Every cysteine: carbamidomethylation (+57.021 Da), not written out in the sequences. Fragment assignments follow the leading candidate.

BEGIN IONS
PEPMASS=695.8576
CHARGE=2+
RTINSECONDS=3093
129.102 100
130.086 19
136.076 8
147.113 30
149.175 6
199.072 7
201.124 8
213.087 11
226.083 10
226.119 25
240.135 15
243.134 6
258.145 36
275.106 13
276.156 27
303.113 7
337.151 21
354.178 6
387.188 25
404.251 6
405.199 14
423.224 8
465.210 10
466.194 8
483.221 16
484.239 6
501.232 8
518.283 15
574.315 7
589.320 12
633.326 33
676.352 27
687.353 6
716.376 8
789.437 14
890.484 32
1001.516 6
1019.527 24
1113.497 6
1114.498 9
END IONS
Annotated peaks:
| m/z | ion |
|---|---|
| 147.113 | y1 |
| 276.156 | y2 |
| 405.199 | y3 |
| 518.283 | y4 |
| 589.320 | y5 |
| 676.352 | y6 |
| 789.437 | y7 |
| 890.484 | y8 |
| 1019.527 | y9 |
| 574.315 | y10++ |
| 501.232 | b4 |
| 129.102 | y1-H2O |
| 130.086 | y1-NH3 |
| 258.145 | y2-H2O |
| 387.188 | y3-H2O |
| 1001.516 | y9-H2O |
| 226.083 | b2-H2O |
| 354.178 | b3-H2O |
| 483.221 | b4-H2O |
| 201.124 | internal-LS |
| 243.134 | internal-LE |
First choice: ENKETLSALEEK (99%)
Theoretical neutral mass: 1389.6987 Da
Precursor mass error: +1.4 ppm
Backbone bonds with an ion: 10 of 11
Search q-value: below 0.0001
Protein match: Transporter, MotA/TolQ/ExbB proton channel family protein (HMPREF0397_1028, D5RCU3)
Position in protein: 84-95
Species: Fusobacterium nucleatum
Residues whose order the peaks leave open: E1-N2

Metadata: The material is from Fusobacterium nucleatum subsp. nucleatum ATCC 23726. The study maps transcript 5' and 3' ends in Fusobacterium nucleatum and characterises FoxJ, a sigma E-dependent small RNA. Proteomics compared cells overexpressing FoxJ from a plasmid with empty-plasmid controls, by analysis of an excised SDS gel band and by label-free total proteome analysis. The protease used was trypsin. The fragmentation method was HCD, and the measurements were made on Orbitrap Fusion.